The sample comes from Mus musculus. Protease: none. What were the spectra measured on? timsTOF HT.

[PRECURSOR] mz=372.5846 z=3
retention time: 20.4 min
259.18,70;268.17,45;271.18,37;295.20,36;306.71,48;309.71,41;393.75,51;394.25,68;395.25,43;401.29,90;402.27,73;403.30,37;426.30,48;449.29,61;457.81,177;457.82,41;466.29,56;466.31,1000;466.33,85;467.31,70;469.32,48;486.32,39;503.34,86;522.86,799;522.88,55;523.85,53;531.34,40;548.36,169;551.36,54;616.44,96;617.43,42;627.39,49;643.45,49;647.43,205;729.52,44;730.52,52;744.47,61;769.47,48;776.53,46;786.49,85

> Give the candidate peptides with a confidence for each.
ALKRVFLLR
Match probability: 99%

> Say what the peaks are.
y3 +LLR = 401.29; y4 +F = 548.36; y5 +V = 647.43; y6++ +R = 402.27; y7++ +K = 466.31; y8++ +L = 522.86; b4 = 469.32; y2-NH3 = 271.18; y6-NH3++ = 393.75; y7-NH3++ = 457.81; b5-NH3 = 551.36

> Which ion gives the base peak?
At m/z 466.31: y7++, corresponding to the last 7 residues (KRVFLLR), charge 2+.

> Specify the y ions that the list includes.
y3, y4, y5, y6, y7 and y8.

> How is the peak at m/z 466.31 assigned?
The ion y7++ gives the peak at m/z 466.31; it corresponds to the last 7 residues (KRVFLLR), charge 2+.